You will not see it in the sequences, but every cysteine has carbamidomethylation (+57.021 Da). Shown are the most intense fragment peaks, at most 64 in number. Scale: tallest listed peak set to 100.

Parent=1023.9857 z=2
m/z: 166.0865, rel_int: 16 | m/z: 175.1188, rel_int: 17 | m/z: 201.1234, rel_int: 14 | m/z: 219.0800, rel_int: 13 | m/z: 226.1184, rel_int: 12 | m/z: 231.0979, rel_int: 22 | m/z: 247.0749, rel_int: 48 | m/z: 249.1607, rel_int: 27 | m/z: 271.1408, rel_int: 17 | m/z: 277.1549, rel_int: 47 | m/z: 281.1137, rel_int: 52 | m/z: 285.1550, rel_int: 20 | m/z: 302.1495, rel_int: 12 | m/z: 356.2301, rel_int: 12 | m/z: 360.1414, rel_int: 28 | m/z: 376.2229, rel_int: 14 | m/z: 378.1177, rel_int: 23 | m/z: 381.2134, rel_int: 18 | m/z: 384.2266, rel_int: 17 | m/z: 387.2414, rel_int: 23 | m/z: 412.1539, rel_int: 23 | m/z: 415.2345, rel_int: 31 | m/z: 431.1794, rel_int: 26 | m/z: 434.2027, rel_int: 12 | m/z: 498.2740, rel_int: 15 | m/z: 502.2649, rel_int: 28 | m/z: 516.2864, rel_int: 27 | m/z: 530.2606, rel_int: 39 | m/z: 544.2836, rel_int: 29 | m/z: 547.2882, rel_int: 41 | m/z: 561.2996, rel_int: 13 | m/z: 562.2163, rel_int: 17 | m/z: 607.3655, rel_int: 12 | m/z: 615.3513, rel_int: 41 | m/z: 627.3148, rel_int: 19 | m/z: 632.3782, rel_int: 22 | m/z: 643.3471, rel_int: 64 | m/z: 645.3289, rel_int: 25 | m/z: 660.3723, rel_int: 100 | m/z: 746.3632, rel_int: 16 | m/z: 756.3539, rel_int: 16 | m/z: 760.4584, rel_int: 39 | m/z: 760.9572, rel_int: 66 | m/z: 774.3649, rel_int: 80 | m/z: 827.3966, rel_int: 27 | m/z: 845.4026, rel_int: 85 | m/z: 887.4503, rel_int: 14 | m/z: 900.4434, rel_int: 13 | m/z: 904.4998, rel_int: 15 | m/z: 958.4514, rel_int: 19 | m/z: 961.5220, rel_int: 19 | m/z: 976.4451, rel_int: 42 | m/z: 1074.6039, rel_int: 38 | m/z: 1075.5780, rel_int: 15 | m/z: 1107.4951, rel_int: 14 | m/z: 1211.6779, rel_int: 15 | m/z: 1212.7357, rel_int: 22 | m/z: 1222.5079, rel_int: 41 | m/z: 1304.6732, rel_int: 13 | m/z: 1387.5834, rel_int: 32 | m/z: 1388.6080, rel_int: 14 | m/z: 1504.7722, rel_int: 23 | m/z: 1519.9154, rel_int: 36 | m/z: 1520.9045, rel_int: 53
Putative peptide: LYVGNIPFGITEEAMMDF [99%]
Modified residues: none
Theoretical neutral mass: 2045.9478 Da
Mass error: +4.4 ppm
Species: Homo sapiens
Assignments:
166.0865: y1
249.1607: a2
271.1408: internal-VGN
277.1549: b2
281.1137: y2
285.1550: internal-GNI
302.1495: internal-PFG
360.1414: internal-TEE
376.2229: b3
378.1177: internal-MMD
384.2266: internal-VGNI
412.1539: y3
415.2345: b4-H2O
431.1794: internal-TEEA
434.2027: internal-YVGN
516.2864: internal-PFGIT
530.2606: b5-NH3
547.2882: b5
632.3782: a6
643.3471: b6-NH3
645.3289: internal-PFGITE
660.3723: b6
904.4998: b8
961.5220: b9
1074.6039: b10
1387.5834: y12
1504.7722: b14

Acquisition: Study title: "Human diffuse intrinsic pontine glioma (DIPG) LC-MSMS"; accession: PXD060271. Organism of origin: Homo sapiens. Recorded for this sample: material: cells; extract: anti-Flag immunoprecipitation. Proteins were digested with trypsin. The spectra come from Q Exactive HF, and fragmentation was by HCD.